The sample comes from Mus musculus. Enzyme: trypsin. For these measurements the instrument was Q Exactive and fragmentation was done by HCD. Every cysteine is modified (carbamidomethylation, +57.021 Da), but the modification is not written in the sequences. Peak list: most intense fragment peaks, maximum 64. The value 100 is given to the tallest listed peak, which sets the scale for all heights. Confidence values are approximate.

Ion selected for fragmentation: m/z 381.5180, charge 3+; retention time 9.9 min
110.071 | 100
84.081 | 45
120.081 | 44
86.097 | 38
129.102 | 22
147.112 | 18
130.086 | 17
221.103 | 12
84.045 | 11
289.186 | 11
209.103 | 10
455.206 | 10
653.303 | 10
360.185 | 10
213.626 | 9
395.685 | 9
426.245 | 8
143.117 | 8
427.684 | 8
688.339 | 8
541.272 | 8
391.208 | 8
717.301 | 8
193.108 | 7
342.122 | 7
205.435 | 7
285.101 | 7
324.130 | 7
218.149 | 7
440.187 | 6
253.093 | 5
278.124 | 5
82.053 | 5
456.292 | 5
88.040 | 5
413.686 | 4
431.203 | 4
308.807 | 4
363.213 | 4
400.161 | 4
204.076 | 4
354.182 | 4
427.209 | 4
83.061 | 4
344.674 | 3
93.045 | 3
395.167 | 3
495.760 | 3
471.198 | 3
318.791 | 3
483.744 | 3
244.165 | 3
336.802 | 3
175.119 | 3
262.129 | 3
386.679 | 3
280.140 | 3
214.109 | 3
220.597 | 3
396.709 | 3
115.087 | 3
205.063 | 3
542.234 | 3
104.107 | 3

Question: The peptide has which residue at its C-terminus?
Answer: K = lysine.

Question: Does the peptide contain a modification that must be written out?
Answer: Yes, record oxidation on M2.

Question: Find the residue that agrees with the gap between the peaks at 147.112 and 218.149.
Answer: Gap 71.037: alanine (A), residue mass 71.037.

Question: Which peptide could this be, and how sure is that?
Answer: HM[Oxidation]GLFDHAAK (prob. 99%)

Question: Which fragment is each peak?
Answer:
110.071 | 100 imm(H)
84.081 | 45 imm(K-NH3)
120.081 | 44 imm(F)
86.097 | 38 imm(L/I)
129.102 | 22 y1-H2O
147.112 | 18 y1
130.086 | 17 y1-NH3
221.103 | 12 b2-CH4SO
84.045 | 11 ?
289.186 | 11 y3
209.103 | 10 HA internal
455.206 | 10 b4
653.303 | 10 b6-CH4SO
360.185 | 10 precursor-CH4SO+++
213.626 | 9 y4++
395.685 | 9 ?
426.245 | 8 y4
143.117 | 8 ?
427.684 | 8 b7++
688.339 | 8 y6
541.272 | 8 y5
391.208 | 8 b4-CH4SO
717.301 | 8 b6
193.108 | 7 ?
342.122 | 7 b3
205.435 | 7 ?
285.101 | 7 b2
324.130 | 7 DHA internal
218.149 | 7 y2
440.187 | 6 ?
253.093 | 5 DH internal
278.124 | 5 b3-CH4SO
82.053 | 5 ?
456.292 | 5 ?
88.040 | 5 imm(D)
413.686 | 4 ?
431.203 | 4 ?
308.807 | 4 ?
363.213 | 4 ?
400.161 | 4 FDH internal
204.076 | 4 ?
354.182 | 4 ?
427.209 | 4 a4
83.061 | 4 ?
344.674 | 3 y6++
93.045 | 3 ?
395.167 | 3 DHAA internal
495.760 | 3 ?
471.198 | 3 FDHA internal
318.791 | 3 ?
483.744 | 3 ?
244.165 | 3 ?
336.802 | 3 ?
175.119 | 3 ?
262.129 | 3 ?
386.679 | 3 ?
280.140 | 3 HAA internal
214.109 | 3 ?
220.597 | 3 ?
396.709 | 3 ?
115.087 | 3 ?
205.063 | 3 M[Oxidation]G internal
542.234 | 3 ?
104.107 | 3 ?